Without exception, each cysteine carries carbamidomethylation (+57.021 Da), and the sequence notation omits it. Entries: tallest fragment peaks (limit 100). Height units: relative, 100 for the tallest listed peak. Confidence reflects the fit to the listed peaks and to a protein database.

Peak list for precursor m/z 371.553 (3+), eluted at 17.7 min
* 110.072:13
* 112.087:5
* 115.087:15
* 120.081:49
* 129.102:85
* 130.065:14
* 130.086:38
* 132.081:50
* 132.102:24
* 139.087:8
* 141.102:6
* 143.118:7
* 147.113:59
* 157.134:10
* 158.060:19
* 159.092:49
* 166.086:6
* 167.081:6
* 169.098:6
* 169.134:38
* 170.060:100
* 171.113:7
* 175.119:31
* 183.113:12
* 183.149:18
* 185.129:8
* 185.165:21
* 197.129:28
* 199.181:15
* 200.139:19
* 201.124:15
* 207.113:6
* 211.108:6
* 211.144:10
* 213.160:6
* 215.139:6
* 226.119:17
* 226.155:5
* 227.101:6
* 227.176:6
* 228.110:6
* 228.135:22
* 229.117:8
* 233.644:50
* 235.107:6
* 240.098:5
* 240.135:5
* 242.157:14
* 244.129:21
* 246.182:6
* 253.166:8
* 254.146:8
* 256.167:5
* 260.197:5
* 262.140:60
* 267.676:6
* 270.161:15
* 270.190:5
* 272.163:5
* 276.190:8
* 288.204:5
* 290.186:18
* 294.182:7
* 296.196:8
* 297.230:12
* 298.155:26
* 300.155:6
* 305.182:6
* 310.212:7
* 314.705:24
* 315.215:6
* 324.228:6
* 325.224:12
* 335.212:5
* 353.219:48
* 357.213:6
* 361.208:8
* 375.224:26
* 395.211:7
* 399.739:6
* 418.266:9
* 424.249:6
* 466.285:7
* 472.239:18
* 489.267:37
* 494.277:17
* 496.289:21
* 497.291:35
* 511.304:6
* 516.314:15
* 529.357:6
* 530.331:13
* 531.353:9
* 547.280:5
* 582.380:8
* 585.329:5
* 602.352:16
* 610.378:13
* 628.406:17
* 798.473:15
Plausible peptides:
- WKPVLNLDK, 99%
Modifications: none
Elemental formula: C53H85N13O13
Explained intensity: 32%
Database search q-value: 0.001
Protein match: Large ribosomal subunit protein uL15 (RPL28, P02406)
Cleavage: one end was not made by the enzyme
Marked peaks: 129.10 [y1-H2O] | 130.09 [y1-NH3] | 147.11 [y1] | 159.09 [imm. W] | 244.13 [y2-H2O] | 262.14 [y2] | 298.16 [b2-NH3] | 310.21 [int(PVL)] | 325.22 [int(KPV)] | 357.21 [y3-H2O] | 361.21 [b6-NH3(2+)] | 375.22 [y3] | 395.21 [b3-NH3] | 399.74 [y7(2+)] | 472.24 [y4-NH3] | 489.27 [y4] | 494.28 [b4-NH3] | 511.30 [b4] | 585.33 [y5-NH3] | 602.35 [y5] | 798.47 [y7]

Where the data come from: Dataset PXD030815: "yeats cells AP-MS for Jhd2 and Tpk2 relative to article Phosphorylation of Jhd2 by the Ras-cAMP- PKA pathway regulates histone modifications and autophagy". Species: Saccharomyces cerevisiae. Conditions of this sample: material: affinity-purified protein complexes from cell lysate; medium: YPD rich medium; time: grown to OD600 1.0; extract: anti-FLAG or IgG bead affinity purification, on-bead trypsin digest. Protease for the digest: trypsin. Spectra from Q Exactive HF, fragmentation method HCD.